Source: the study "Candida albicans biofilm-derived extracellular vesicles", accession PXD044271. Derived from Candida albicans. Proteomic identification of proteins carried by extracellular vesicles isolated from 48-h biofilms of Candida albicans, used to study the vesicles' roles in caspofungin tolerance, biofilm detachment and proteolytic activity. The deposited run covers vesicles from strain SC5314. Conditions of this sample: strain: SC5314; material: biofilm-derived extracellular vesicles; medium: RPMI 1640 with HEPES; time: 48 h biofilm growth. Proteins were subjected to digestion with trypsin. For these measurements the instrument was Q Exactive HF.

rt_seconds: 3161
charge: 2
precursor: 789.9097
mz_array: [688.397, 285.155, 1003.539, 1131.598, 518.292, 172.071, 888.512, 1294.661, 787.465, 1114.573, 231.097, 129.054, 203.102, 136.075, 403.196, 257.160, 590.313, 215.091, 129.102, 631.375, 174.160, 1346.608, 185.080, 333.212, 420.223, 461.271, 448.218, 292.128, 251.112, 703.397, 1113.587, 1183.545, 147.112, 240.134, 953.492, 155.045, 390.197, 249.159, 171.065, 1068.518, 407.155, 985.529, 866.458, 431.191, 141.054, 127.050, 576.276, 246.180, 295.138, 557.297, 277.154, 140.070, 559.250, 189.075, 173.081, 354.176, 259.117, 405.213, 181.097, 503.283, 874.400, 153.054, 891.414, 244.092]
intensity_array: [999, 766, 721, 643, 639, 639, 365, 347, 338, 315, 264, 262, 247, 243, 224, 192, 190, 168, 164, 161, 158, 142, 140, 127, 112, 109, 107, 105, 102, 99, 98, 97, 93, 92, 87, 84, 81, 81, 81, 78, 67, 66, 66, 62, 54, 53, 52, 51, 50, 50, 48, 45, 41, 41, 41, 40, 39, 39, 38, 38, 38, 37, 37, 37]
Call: GNLYQDTVGIGGASVK
Match confidence: 0.99
Mods: none; Chemical formula: C68H111N19O24; Monoisotopic mass: 1577.8049 Da; Error: -0.1 ppm; Intensity explained: 72%; Bonds covered: 13 of 15; Source protein: Secreted aspartic protease 6 (SAP6, Q5AC08); Residues: 168-183; Protein's organism: Candida albicans; Neutral mass: 1577.805 Da
Annotation: 129.102 y1-H2O; 136.075 Y immonium; 147.112 y1; 155.045 b2-NH3; 172.071 b2; 244.092 internal QD; 246.180 y2; 249.159 internal LY-CO; 257.160 a3; 277.154 internal LY; 285.155 b3; 292.128 internal YQ; 333.212 y3; 405.213 internal LYQ; 407.155 internal YQD; 420.223 a4; 431.191 b4-NH3; 448.218 b4; 461.271 y5; 518.292 y6; 557.297 y12-H2O 2+; 559.250 b5-NH3; 576.276 b5; 631.375 y7; 688.397 y8; 787.465 y9; 874.400 b8-NH3; 888.512 y10; 891.414 b8; 985.529 y11-H2O; 1003.539 y11; 1113.587 y12-H2O; 1114.573 y12-NH3; 1131.598 y12; 1294.661 y13
Probably mixed in: TEYDDSYISLNEK, 2+, precursor 788.85. Ions: 231.097 b2; 390.197 y3; 503.283 y4; 590.313 y5; 703.397 y6; 866.458 y7; 953.492 y8; 1068.518 y9; 1183.545 y10; 1346.608 y11